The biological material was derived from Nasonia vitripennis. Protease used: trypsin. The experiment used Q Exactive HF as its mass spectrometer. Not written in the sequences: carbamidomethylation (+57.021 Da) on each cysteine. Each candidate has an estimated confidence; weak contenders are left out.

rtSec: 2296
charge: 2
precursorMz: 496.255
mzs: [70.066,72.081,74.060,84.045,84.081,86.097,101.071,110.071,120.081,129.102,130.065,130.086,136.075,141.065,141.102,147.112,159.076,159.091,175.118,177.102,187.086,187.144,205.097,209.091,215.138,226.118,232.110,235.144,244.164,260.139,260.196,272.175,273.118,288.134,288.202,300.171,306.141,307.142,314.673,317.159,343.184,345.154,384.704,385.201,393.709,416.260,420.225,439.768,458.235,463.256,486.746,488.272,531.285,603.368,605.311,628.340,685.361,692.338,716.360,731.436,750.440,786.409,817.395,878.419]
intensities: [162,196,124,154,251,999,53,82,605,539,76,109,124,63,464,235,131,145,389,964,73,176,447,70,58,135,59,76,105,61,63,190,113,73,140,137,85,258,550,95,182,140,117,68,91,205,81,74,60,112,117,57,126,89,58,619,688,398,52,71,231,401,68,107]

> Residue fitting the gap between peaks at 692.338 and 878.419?
The residue mass of tryptophan (W) is 186.079, which matches the gap of 186.081.

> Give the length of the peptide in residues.
8 residues in total.

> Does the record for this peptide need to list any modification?
No, there is none to report.

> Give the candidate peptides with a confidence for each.
IWSNAICK 90%

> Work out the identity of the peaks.
immonium L/I 86.10, b6 685.36, y1-H2O 129.10, y6 692.34, y2 307.14, immonium K-NH3 84.08, y1 147.11, a2 272.18, immonium W 159.09, b2 300.17, int. SNA 273.12, y1-NH3 130.09, y7 878.42, y3 420.23, y5 605.31
Apparently also in the isolation window: GFTGPDQLR/2 at m/z 495.75, with y1 175.12, b2 205.10, y2 288.20, b3 306.14, y3 416.26, y4 531.29, y5 628.34, y7 786.41